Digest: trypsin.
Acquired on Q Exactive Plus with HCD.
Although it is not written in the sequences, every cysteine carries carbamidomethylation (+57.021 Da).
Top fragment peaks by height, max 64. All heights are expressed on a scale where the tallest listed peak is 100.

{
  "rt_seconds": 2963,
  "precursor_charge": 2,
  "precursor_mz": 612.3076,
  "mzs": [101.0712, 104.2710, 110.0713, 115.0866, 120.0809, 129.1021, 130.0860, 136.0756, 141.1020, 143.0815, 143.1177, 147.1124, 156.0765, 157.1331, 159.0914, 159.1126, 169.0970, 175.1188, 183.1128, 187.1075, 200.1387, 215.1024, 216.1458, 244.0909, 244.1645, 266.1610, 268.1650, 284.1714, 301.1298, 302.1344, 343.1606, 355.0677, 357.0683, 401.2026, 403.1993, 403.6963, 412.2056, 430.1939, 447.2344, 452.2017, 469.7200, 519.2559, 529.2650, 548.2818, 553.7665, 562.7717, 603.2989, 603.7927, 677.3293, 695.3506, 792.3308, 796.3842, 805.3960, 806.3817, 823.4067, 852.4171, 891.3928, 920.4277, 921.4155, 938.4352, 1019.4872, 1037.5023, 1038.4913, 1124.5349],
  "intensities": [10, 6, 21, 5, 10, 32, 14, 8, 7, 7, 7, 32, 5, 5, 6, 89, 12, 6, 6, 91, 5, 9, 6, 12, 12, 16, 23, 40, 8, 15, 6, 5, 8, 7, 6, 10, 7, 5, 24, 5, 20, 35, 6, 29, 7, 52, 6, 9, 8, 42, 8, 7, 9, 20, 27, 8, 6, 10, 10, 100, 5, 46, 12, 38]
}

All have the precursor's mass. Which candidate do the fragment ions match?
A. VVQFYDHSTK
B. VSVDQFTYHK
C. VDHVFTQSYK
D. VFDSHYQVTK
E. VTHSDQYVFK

Best fit: B

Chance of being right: 99%
Peak annotations: 101.0712 = imm(Q) | 110.0713 = imm(H) | 120.0809 = imm(F) | 129.1021 = y_1-H2O | 130.0860 = y_1-NH3 | 136.0756 = imm(Y) | 147.1124 = y_1 | 159.1126 = a_2 | 169.0970 = b_2-H2O | 187.1075 = b_2 | 215.1024 = int(VD) | 244.0909 = int(DQ) | 266.1610 = y_2-H2O | 268.1650 = b_3-H2O | 284.1714 = y_2 | 301.1298 = int(YH) | 302.1344 = int(SVD) | 343.1606 = int(VDQ) | 401.2026 = b_4 | 403.1993 = y_6-H2O++ | 403.6963 = y_6-NH3++ | 412.2056 = y_6++ | 430.1939 = int(SVDQ) | 447.2344 = y_3 | 469.7200 = y_7++ | 519.2559 = y_8++ | 529.2650 = b_5 | 548.2818 = y_4 | 553.7665 = y_9-H2O++ | 562.7717 = y_9++ | 603.2989 = p-H2O++ | 603.7927 = p-NH3++ | 695.3506 = y_5 | 805.3960 = y_6-H2O | 806.3817 = y_6-NH3 | 823.4067 = y_6 | 920.4277 = y_7-H2O | 921.4155 = y_7-NH3 | 938.4352 = y_7 | 1019.4872 = y_8-H2O | 1037.5023 = y_8 | 1124.5349 = y_9